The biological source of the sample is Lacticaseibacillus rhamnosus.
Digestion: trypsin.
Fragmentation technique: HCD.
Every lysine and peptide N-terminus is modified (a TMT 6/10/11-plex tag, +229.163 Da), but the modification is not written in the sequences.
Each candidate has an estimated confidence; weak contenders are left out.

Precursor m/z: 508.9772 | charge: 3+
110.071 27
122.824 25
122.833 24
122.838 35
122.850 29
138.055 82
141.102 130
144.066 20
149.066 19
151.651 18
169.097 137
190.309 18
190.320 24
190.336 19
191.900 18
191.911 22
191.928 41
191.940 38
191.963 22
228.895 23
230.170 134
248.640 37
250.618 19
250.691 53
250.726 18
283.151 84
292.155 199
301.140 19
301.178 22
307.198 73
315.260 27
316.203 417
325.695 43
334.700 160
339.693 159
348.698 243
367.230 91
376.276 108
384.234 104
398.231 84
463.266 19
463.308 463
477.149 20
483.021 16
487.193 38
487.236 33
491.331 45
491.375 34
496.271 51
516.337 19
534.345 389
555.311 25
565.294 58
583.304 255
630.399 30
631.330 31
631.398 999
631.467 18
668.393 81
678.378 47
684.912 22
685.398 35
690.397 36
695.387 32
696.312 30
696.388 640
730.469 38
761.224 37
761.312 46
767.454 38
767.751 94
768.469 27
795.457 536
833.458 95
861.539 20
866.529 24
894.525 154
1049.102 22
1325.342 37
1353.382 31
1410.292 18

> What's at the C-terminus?
It is lysine (K).

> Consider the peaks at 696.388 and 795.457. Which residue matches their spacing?
gap=99.069; residue=valine (V); residue mass=99.068

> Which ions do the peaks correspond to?
110.071 = immonium H; 141.102 = int PA-CO; 169.097 = int PA; 230.170 = tag ion; 248.640 = b2(2+); 283.151 = b3-H2O(2+); 292.155 = b3(2+); 307.198 = y4-H2O(2+); 316.203 = y4(2+); 339.693 = b4-H2O(2+); 348.698 = b4(2+); 367.230 = b1; 376.276 = y1; 398.231 = b5(2+); 463.308 = y2; 496.271 = b2; 516.337 = y3-H2O; 534.345 = y3; 555.311 = a3; 565.294 = b3-H2O; 583.304 = b3; 631.398 = y4; 668.393 = a4; 678.378 = b4-H2O; 696.388 = b4; 730.469 = y5; 795.457 = b5; 866.529 = a6; 894.525 = b6

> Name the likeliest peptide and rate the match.
1. HESLVVPASK (confident)

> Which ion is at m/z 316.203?
At m/z 316.203 the ion is y4(2+), which denotes the last 4 residues (PASK), charge 2+.

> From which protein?
Small ribosomal subunit protein uS8 (rpsH, J7MB02), residues 22 to 31.